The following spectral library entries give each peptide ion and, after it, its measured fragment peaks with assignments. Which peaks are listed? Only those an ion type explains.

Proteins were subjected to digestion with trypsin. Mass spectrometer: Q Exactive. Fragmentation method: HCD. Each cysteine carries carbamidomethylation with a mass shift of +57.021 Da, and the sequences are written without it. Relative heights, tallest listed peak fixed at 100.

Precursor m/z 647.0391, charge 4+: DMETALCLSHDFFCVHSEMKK
183.113	3	LS-18 internal
185.129	2	AL internal
197.103	1	SH-28 internal
199.071	4	SE-18 internal
201.123	2	LS internal
203.103	6	ET-28 internal
213.087	13	ET-18 internal
217.082	3	SE internal
219.080	100	a2
225.098	12	SH internal
229.065	6	b2-18
231.097	4	ET internal
233.095	2	ME-28 internal
235.107	3	DF-28 internal
246.127	7	LC-28 internal
247.075	25	b2
253.093	4	HD internal
257.197	2	y2-18
260.143	8	MK internal
261.090	3	ME internal
263.103	2	DF internal
274.122	10	LC internal
275.208	6	y2
284.124	12	ETA-18 internal
286.176	3	TAL internal
302.135	5	ETA internal
340.125	3	SHD internal
354.141	3	HSE internal
376.118	5	b3
406.249	5	y3
446.205	1	TALC internal
453.210	1	LSHD internal
459.155	1	b4-18
485.181	2	HSEM internal
535.290	2	y4
622.323	7	y5
759.382	8	y6
817.364	2	y13-18^2
858.450	1	y7
962.930	2	y15^2
1018.483	1	y8
1019.475	1	y16^2
1165.551	2	y9
Reliability: secure

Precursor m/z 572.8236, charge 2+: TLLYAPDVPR
86.097	57	Imm-L/I
88.040	2	Imm-D
112.087	2	Imm-R-17
136.076	16	Imm-Y
157.108	1	y1-18
158.092	2	y1-17
169.097	2	AP internal
175.119	10	y1
187.144	100	a2
197.129	2	b2-18
199.181	4	LL-28 internal
207.113	2	YA-28 internal
213.087	4	PD internal
215.139	67	b2
227.175	2	LL internal
235.108	2	YA internal
249.160	14	LY-28 internal
255.145	10	y2-17
272.172	12	y2
277.155	11	LY internal
284.125	1	APD internal
292.164	8	y5^2
310.213	2	b3-18
312.155	2	PDV internal
327.683	2	y6^2
328.223	8	b3
348.192	1	LYA internal
371.240	25	y3
486.268	2	y4
583.320	18	y5
654.357	13	y6
817.420	14	y7
930.504	8	y8
Reliability: secure

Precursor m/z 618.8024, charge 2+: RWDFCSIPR
86.097	100	Imm-L/I
112.087	11	Imm-R-17
120.081	6	Imm-F
157.109	9	y1-18
158.093	6	y1-17
159.092	3	Imm-W
175.119	12	y1
228.134	14	y4-17^2
255.145	22	y2-17
272.172	9	y2
361.151	3	CSI internal
441.187	4	b3-17
458.215	13	b3
605.283	2	b4
610.288	27	precursor-17^2
779.386	7	y6
835.325	2	b6-17
852.344	3	b6
894.414	3	y7
1080.493	3	y8
Reliability: secure

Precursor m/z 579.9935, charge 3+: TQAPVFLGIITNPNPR
120.081	100	Imm-F
141.102	8	AP-28 internal
143.118	15	LG-28 internal
158.092	8	y1-17
169.097	11	AP internal
169.134	33	PV-28 internal
171.113	13	LG internal
175.119	32	y1
187.144	12	IT-28 internal
197.129	31	PV internal
199.180	10	II-28 internal
202.119	3	a2
212.103	25	b2-18
213.087	5	b2-17
215.139	8	IT internal
216.098	10	TN internal
227.175	2	II internal
230.114	68	b2
233.165	7	FL-28 internal
255.145	28	y2-17
261.160	6	FL internal
268.165	8	APV internal
272.172	26	y2
283.143	3	b3-18
284.197	2	LGI internal
301.151	20	b3
318.182	6	FLG internal
344.197	27	PVF internal
369.189	9	y3-17
386.215	5	y3
415.234	8	APVF internal
457.281	8	PVFL internal
466.240	11	y4-17
483.268	95	y4
497.273	7	b5
514.303	9	PVFLG internal
597.311	28	y5
627.387	2	PVFLGI internal
644.340	17	b6
698.358	65	y6
796.432	9	b8-18
811.443	24	y7
814.446	16	b8
924.529	3	y8
981.546	12	y9
Reliability: secure

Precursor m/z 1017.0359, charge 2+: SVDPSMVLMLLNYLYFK
147.113	79	y1
159.113	100	a2
187.108	66	b2
277.154	32	y2-17
282.109	67	DPS-18 internal
284.124	8	b3-18
294.181	77	y2
298.122	76	PSM-18 internal
300.119	53	DPS internal
302.135	43	b3
312.155	8	VDP internal
316.132	88	PSM internal
318.148	18	SMV internal
341.219	7	LLN internal
344.200	18	MVL internal
391.198	75	LNY internal
415.201	65	PSMV internal
431.158	15	DPSM internal
440.218	8	y3-17
457.245	61	y3
468.209	20	b5-18
504.281	21	LLNY internal
528.285	25	PSMVL internal
554.261	8	NYLY internal
570.330	39	y4
617.260	17	b6
659.324	8	PSMVLM internal
716.329	20	b7
733.390	19	y5
960.522	35	y7
1073.603	25	y8
1204.639	32	y9
1317.729	35	y10
1318.730	40	y10 isotope
1416.796	24	y11
Reliability: probable